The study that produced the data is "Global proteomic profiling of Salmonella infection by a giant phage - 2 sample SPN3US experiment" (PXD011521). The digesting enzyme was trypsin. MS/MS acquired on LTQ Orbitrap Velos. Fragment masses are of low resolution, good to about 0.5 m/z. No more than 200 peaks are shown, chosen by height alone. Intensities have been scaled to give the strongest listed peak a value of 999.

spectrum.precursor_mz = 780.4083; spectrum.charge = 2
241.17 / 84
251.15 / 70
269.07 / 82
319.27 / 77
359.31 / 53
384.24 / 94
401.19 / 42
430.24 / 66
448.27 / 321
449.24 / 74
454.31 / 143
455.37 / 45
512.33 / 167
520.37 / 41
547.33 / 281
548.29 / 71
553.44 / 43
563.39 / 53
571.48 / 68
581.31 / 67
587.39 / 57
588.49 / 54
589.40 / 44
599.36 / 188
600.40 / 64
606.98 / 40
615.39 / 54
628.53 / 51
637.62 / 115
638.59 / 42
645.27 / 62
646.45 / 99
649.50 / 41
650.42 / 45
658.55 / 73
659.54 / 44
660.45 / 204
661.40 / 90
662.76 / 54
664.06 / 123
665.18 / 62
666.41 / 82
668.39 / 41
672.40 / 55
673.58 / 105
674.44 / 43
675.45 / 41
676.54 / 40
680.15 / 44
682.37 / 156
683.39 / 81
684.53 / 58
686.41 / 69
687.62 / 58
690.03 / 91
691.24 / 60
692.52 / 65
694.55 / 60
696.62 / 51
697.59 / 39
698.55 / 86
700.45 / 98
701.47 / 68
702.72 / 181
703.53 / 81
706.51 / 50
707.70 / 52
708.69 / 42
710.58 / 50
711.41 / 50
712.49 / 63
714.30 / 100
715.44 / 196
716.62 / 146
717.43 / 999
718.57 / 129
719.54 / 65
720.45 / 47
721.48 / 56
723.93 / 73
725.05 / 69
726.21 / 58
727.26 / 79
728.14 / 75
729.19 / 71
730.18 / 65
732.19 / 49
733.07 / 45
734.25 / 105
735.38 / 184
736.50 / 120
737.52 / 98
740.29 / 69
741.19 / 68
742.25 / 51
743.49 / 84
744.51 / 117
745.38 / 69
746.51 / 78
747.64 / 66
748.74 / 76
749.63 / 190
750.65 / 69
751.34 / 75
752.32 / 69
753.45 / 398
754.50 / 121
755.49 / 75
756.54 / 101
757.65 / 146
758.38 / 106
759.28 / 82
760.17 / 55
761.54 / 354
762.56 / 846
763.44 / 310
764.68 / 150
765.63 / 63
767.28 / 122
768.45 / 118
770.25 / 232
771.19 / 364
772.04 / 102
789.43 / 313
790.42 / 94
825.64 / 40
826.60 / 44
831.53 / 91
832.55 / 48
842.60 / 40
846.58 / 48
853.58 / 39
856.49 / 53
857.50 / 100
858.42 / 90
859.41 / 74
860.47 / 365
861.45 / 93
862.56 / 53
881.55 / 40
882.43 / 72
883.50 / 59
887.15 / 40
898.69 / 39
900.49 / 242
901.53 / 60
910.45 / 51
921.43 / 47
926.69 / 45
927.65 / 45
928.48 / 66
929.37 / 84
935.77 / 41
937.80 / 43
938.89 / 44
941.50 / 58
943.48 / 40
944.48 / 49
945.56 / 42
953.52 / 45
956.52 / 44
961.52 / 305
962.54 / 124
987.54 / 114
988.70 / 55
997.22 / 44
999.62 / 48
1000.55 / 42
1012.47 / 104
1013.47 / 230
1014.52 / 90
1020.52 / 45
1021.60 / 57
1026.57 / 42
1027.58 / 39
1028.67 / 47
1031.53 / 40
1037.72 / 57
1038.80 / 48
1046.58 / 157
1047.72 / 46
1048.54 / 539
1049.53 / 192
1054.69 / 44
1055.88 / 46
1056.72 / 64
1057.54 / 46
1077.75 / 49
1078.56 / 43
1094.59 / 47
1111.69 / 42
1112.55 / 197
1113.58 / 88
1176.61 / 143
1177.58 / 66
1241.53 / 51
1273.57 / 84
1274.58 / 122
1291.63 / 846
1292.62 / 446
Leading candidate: [Acetyl]-LIDQSTAEIVETAK
Confidence: favoured, 75%
Neutral mass: 1558.802 Da
Marked peaks:
241.17  a2
251.15  b2-H2O
269.07  b2
319.27  y3
384.24  b3
430.24  y4-H2O
448.27  y4
449.24  y4 iso1
512.33  b4
547.33  y5
548.29  y5 iso1
581.31  b5-H2O
599.36  b5
600.40  b5 iso1
646.45  y12++
660.45  y6
661.40  y6 iso1
672.40  a6
682.37  b6-H2O
700.45  b6
753.45  b7-H2O
754.50  b7-H2O iso1
771.19  precursor-H2O++
789.43  y7
790.42  y7 iso1
860.47  y8
861.45  y8 iso1
882.43  b8-H2O
900.49  b8
901.53  b8 iso1
943.48  y9-H2O
944.48  y9-NH3
961.52  y9
962.54  y9 iso1
1013.47  b9
1014.52  b9 iso1
1031.53  y10-NH3
1048.54  y10
1049.53  y10 iso1
1094.59  b10-H2O
1112.55  b10
1113.58  b10 iso1
1176.61  y11
1177.58  y11 iso1
1241.53  b11
1274.58  y12-NH3
1291.63  y12
1292.62  y12 iso1